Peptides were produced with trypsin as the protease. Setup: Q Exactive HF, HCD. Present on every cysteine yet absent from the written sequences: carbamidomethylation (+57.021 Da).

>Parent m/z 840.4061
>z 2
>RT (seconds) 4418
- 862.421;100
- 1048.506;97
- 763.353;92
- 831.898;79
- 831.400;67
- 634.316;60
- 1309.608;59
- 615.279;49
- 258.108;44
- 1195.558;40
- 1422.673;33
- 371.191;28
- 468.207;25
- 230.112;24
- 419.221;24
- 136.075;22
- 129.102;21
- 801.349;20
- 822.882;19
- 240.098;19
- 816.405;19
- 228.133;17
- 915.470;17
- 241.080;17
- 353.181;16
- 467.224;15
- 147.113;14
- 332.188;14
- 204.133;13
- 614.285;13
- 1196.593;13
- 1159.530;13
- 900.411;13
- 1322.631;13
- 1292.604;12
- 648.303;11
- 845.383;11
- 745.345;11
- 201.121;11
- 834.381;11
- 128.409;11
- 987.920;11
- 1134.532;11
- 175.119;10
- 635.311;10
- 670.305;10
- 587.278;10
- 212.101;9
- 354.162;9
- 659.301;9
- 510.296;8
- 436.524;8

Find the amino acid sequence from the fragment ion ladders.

The neutral mass is 1678.798 Da for the 2+ precursor at m/z 840.4061.

y ladder, read from the C-terminal end, beginning with water plus a proton (19.018):
y1 147.113: +128.095 = K
y2 204.133: +57.020 = G
y3 332.188: +128.055 = Q
y4 419.221: +87.033 = S
y6 634.316: +215.095 = possibly N + T, or Q + S (order not shown)
y7 763.353: +129.037 = E
y8 862.421: +99.068 = V
y9 1048.506: +186.085 = W
y10 1195.558: +147.052 = F
y11 1309.608: +114.050 = N
y12 1422.673: +113.065 = L/I
MH+ minus the last y ion: 257.13 = possibly A + W, or E + K, or R + T (order not shown)

b series from the N-terminal end, starting value H+ (1.007):
b2 258.108: +257.101 = possibly A + W, or C(+57.02) + P, or E + Q (order not shown)
b3 371.191: +113.083 = L/I

These singly charged ions give only part of the sequence: <257.101>LNFWVE<215.095>SQGK. L = Leu or Ile.

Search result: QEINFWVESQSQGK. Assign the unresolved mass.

The gap of 257.101 is QE, calculated 257.101.
The gap of 215.095 is SQ, calculated 215.091.
Whole peptide: calculated 1678.795 Da, measured 1678.798.

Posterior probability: 99%
Peak annotations: 862.421 (y8) | 1048.506 (y9) | 763.353 (y7) | 831.898 (precursor-NH3^2) | 831.400 (precursor-H2O^2) | 634.316 (y6) | 1309.608 (y11) | 615.279 (b5-NH3) | 258.108 (b2) | 1195.558 (y10) | 1422.673 (y12) | 371.191 (b3) | 468.207 (b4-NH3) | 230.112 (a2) | 419.221 (y4) | 129.102 (y1-H2O) | 801.349 (b6-NH3) | 240.098 (b2-H2O) | 228.133 (internal IN) | 241.080 (b2-NH3) | 353.181 (b3-H2O) | 467.224 (b4-H2O) | 147.113 (y1) | 332.188 (y3) | 204.133 (y2) | 614.285 (b5-H2O) | 900.411 (b7-NH3) | 1292.604 (y11-NH3) | 845.383 (y8-NH3) | 745.345 (y7-H2O) | 354.162 (b3-NH3)